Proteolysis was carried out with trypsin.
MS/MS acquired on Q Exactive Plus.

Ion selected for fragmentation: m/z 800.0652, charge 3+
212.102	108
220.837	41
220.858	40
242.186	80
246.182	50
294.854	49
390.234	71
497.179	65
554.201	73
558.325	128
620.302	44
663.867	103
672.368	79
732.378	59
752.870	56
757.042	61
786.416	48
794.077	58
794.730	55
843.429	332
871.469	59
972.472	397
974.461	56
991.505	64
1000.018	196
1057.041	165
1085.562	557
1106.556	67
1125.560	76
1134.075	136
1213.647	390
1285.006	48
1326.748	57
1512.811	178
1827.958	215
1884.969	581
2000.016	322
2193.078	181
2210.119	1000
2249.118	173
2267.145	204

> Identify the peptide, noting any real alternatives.
MGPNNGSEVWLKLEGNNPAGSVK
Chance of being right: 99%

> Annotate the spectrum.
y2 (246.182) | y4 (390.234) | y6 (558.325) | y7 (672.368) | y8 (786.416) | y9 (843.429) | y10 (972.472) | y11 (1085.562) | y12 (1213.647) | y13 (1326.748) | y13(2+) (663.867) | y14 (1512.811) | y17 (1827.958) | y18 (1884.969) | y19(2+) (1000.018) | y20(2+) (1057.041) | y21 (2210.119) | y22 (2267.145) | y22(2+) (1134.075) | y19-NH3(2+) (991.505) | y21-NH3 (2193.078) | y22-H2O (2249.118) | y22-NH3(2+) (1125.560) | b5-NH3 (497.179) | b6-NH3 (554.201) | prec-H2O(3+) (794.077) | int(PN) (212.102) | int(LK) (242.186)

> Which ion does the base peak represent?
m/z 2210.119 corresponds to y21, i.e. the last 21 residues (PNNGSEVWLKLEGNNPAGSVK), charge 1+.

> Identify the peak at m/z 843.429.
The ion y9 gives the peak at m/z 843.429; it corresponds to the last 9 residues (GNNPAGSVK), charge 1+.